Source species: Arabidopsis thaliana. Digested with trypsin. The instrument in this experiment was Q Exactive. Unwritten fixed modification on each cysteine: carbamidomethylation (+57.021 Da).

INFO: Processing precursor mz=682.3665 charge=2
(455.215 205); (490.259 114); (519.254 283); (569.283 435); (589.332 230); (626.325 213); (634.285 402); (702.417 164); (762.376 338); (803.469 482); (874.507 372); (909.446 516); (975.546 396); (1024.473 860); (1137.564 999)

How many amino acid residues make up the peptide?
It contains 12 residues.

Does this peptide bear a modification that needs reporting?
No.

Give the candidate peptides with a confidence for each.
ILLDFKDTAGDR (confidence 0.99)

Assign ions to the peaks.
mz,ion
519.254,y5
569.283,y10^2+
634.285,y6
762.376,y7
909.446,y8
1024.473,y9
1137.564,y10

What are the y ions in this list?
y5, y6, y7, y8, y9 and y10.

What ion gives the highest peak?
The m/z 1137.564 peak is y10, meaning the last 10 residues (LDFKDTAGDR), charge 1+.